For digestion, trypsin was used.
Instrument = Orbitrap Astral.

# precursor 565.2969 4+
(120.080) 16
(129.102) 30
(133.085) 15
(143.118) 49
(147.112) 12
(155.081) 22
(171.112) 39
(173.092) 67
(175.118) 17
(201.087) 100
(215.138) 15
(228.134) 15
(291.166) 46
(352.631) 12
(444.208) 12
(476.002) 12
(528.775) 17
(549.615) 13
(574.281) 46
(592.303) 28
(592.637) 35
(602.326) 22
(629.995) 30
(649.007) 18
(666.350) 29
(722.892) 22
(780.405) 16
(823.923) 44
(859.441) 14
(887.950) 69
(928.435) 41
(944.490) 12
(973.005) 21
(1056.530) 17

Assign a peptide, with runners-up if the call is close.
AELGLGASDLFKKPEQPADSGK
Probability correct: 99%

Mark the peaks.
  120.080 F immonium
  129.102 y(1)-H2O
  143.118 LG-CO internal
  147.112 y(1)
  171.112 LG internal
  173.092 a(2)
  201.087 b(2)
  228.134 GLG internal
  291.166 y(3)
  549.615 y(15)+++
  574.281 y(6)
  592.303 y(17)+++
  592.637 y(17)+++ iso1
  629.995 y(18)+++
  649.007 y(19)+++
  666.350 y(12)++
  722.892 y(13)++
  780.405 y(14)++
  823.923 y(15)++
  859.441 y(16)++
  887.950 y(17)++
  928.435 y(9)
  944.490 y(18)++
  973.005 y(19)++
  1056.530 y(10)

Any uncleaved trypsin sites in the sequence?
1 found, after K12.

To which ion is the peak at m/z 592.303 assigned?
The peak at m/z 592.303 is assigned to y(17)+++, which represents the last 17 residues (GASDLFKKPEQPADSGK), charge 3+.

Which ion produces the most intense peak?
m/z: 201.087 | Ion: b(2) | Description: the first 2 residues (AE), charge 1+

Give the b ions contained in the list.
b2.